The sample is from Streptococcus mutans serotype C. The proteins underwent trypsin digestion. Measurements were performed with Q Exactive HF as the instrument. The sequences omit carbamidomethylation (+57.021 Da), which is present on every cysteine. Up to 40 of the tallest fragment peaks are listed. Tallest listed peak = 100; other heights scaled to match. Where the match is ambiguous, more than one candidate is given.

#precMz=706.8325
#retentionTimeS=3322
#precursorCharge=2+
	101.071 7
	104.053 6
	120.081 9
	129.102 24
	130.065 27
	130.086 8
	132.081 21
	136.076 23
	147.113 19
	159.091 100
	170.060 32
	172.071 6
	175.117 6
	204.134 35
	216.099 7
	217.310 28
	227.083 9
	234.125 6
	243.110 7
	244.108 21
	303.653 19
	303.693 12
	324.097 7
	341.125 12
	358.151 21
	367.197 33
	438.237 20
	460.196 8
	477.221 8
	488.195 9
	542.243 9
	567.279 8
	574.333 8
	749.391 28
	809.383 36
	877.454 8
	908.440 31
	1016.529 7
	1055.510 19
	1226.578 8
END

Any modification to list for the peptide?
No modification to report.

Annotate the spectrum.
y1+ +K (147.113); y2+ +G (204.134); y3+ +Y (367.197); y4+ +A (438.237); y5+ +E (567.279); y7+ +NQ (809.383); y8+ +V (908.440); y9+ +F (1055.510); y11+ +GN (1226.578); b2+ +WG (244.108); b3+ +N (358.151); y1-H2O+ (129.102); y1-NH3+ (130.086); b3-NH3+ (341.125); b4-NH3+ (488.195); internal GN (172.071); internal NQ (243.110); imm Q (101.071); imm F (120.081); imm Y (136.076); imm W (159.091)

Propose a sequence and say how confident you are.
WGNFVNQEAYGK
Certainty: 0.99